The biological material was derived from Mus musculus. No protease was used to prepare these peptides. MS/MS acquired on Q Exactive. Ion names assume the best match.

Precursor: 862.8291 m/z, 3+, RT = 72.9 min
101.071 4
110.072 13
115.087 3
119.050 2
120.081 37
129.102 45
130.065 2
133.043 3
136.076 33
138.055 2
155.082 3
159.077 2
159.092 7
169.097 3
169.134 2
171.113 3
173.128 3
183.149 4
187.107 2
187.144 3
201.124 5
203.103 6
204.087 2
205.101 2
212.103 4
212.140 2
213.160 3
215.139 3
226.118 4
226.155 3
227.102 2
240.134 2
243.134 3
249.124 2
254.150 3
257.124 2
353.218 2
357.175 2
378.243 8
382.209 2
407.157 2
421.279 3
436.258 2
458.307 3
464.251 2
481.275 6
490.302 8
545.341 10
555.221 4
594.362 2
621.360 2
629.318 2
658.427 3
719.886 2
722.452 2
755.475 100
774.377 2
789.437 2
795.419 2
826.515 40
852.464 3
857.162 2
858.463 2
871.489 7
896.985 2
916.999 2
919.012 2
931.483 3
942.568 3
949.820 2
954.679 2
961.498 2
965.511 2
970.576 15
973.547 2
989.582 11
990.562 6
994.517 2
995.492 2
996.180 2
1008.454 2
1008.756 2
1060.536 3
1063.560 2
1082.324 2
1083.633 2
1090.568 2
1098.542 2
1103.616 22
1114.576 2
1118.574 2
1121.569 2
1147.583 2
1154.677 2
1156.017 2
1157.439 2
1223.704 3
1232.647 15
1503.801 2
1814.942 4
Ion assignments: 458.307 [y4] | 545.341 [y5 +S] | 658.427 [y6 +L] | 755.475 [y7 +P] | 378.243 [y7^2] | 826.515 [y8 +A] | 989.582 [y9 +Y] | 1103.616 [y10 +N] | 1232.647 [y11 +E] | 1503.801 [y14 +ASL] | 249.124 [b2 +FT] | 490.302 [b4 +KL] | 871.489 [b8] | 436.258 [b8^2] | 970.576 [b9 +V] | 1154.677 [b11 +IA] | 621.360 [b12^2 +S] | 171.113 [y2-18] | 1223.704 [b12-18] | 1814.942 [b17-17] | 857.162 [precursor-17^3] | 159.077 [internal-AS] | 169.097 [internal-AP] | 173.128 [internal-SL-28] | 201.124 [internal-SL] | 212.103 [internal-PN] | 213.160 [internal-LV] | 215.139 [internal-LE-28] | 243.134 [internal-LE] | 357.175 [internal-LEN] | 382.209 [internal-LPNG] | 407.157 [internal-ENY] | 481.275 [internal-PNGLV] | 594.362 [internal-PNGLVI] | 120.081 [immonium F] | 136.076 [immonium Y]
Top hit: FTKLPNGLVIASLENYAPLSRIGL [0.99]
Modified residues: none; Mass error: +2.8 ppm; Intensity explained: 64%; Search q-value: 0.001; Residues the ladder does not order: F1-T2, K3-L4, P5-L8, R21-L24